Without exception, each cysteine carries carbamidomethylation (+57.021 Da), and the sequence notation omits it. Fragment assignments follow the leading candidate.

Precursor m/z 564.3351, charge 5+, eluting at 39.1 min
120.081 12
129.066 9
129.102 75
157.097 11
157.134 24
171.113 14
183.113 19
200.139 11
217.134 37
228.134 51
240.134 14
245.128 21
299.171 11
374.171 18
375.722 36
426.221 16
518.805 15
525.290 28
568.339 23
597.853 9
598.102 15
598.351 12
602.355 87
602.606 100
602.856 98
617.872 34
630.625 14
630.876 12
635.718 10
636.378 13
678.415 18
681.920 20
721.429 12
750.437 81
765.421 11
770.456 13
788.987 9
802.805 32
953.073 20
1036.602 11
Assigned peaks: 120.081 -> imm. F, 129.066 -> b2, 129.102 -> int. GV-CO, 157.097 -> int. GV, 171.113 -> int. VA, 200.139 -> a3, 217.134 -> int. PF-CO, 228.134 -> b3, 245.128 -> int. PF, 299.171 -> b4, 374.171 -> int. PFE, 375.722 -> y6²⁺, 426.221 -> y3, 518.805 -> y9²⁺, 525.290 -> y4, 568.339 -> y10²⁺, 617.872 -> y11²⁺, 635.718 -> y17³⁺, 678.415 -> y18³⁺, 681.920 -> y12²⁺, 721.429 -> y19³⁺, 750.437 -> y6, 770.456 -> y20³⁺, 788.987 -> y14²⁺, 802.805 -> y21³⁺, 953.073 -> y17²⁺, 1036.602 -> y9
Candidate peptides: {"AGVALPFEKSQLTLKVVSAKPKVHNR": "99%"}
Chemical formula: C128H217N37O34
Theoretical neutral mass: 2816.6389 Da
Error: +0.1 ppm
Bond coverage: 16 of 25
From protein: NEDD4-like E3 ubiquitin-protein ligase WWP2 (WWP2, O00308)
Location: 9-34
Species: Homo sapiens
Residues the ladder does not order: A1-G2, S10-L12, T13-L14, S18-K20, P21-K22, H24-R26

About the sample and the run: The specimen is from Homo sapiens. The protein sample was treated with trypsin for digestion. Acquired with HCD fragmentation.